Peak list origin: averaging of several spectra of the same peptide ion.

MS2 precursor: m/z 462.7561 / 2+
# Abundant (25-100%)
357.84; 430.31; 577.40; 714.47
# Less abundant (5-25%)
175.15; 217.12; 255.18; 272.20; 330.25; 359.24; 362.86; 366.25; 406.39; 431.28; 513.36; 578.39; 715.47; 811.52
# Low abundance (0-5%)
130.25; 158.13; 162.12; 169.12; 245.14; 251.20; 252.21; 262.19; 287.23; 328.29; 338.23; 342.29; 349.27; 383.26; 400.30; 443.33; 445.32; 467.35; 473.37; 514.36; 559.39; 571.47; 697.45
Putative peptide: LPHFASPR
Confidence in the match: 99%
Elemental formula: C43H65N13O10
Matched intensity: 82%
Bond coverage: 7 of 7
Fragment ions: 158.13 y1-NH3, 175.15 y1, 255.18 y2-NH3, 272.20 y2, 330.25 b3-H2O, 342.29 y3-NH3, 357.84 y6++, 359.24 y3, 406.39 y7++, 430.31 y4, 431.28 y4 M+1, 559.39 y5-H2O, 577.40 y5, 578.39 y5 M+1, 697.45 y6-NH3, 714.47 y6, 715.47 y6 M+1, 811.52 y7

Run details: Species of origin: Zea mays. Fragmentation was done with HCD. Expect fragment mass errors of up to 0.5 m/z.